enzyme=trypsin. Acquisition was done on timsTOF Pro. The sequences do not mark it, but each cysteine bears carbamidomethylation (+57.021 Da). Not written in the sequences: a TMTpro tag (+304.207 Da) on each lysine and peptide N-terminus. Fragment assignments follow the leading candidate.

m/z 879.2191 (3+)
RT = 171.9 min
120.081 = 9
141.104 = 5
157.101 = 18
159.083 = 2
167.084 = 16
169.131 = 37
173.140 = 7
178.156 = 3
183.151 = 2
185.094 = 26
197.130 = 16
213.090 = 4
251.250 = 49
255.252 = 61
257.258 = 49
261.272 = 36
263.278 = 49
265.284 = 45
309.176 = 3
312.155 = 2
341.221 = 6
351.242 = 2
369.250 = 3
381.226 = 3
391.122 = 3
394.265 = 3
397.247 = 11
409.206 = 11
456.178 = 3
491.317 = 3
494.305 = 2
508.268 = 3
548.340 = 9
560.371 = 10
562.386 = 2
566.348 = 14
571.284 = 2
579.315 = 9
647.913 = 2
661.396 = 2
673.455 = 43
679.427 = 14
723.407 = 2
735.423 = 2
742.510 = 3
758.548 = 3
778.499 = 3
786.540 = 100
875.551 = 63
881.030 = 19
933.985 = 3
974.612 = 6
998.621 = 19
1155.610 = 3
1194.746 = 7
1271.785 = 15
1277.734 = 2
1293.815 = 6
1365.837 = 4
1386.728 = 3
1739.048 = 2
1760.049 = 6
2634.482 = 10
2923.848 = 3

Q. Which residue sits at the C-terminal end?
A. D, aspartate.

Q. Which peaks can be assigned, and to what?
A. 566.348 is y2+ +KD, 679.427 is y3+ +L, 778.499 is y4+ +V, 875.551 is y5+ +P, 974.612 is y6+ +V, 1271.785 is y9+ +PSI, 560.371 is b3+ +LAA, 673.455 is b4+ +I, 786.540 is b5+ +I, 998.621 is b7+ +PD, 1194.746 is b9+ +PV, 1293.815 is b10+ +V, 548.340 is y2-H2O+, 758.548 is a5+, 312.155 is internal-DPV, 369.250 is internal-AAII, 397.247 is internal-PSIV, 409.206 is internal-PDPV, 579.315 is internal-PDPVVA, 742.510 is internal-PVLK

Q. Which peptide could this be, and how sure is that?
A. LAAIIPDPVVAPSIVPVLKD [almost certain, 99%]